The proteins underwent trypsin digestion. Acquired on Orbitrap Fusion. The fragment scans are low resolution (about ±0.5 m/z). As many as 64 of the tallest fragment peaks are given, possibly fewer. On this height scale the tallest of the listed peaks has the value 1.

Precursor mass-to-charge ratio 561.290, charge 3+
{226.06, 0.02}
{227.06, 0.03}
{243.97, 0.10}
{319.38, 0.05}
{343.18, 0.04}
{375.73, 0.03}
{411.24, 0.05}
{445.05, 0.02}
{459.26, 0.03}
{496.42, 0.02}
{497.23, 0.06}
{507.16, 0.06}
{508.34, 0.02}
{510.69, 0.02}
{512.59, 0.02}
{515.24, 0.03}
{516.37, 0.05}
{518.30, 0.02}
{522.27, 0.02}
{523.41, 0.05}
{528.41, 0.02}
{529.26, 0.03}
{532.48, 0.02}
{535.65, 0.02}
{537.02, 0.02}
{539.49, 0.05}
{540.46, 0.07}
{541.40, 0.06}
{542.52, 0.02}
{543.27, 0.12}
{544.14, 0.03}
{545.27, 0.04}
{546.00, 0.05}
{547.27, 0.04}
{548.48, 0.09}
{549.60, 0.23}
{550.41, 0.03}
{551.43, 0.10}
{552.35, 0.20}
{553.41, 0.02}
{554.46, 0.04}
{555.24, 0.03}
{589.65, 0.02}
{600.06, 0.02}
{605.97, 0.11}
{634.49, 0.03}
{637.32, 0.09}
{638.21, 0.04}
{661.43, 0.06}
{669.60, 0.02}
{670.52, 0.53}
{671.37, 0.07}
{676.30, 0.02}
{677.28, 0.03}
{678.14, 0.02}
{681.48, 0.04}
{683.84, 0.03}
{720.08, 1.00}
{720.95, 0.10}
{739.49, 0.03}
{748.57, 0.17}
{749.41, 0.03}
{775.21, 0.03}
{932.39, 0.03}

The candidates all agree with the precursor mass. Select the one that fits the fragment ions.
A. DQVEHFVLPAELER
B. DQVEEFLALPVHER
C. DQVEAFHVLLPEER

Candidate B. In terms of matched b and y ions, the counts are 7 for A, 13 for B and 7 for C.

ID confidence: confident
Peak identities: {"y12^2": 720.08, "y11^2": 670.52, "b6": 748.57, "y10^2": 605.97, "b2": 243.97, "y5": 637.32, "y4": 540.46, "y5 M+1": 638.21, "b3": 343.18, "b8": 932.39, "b6 M+1": 749.41}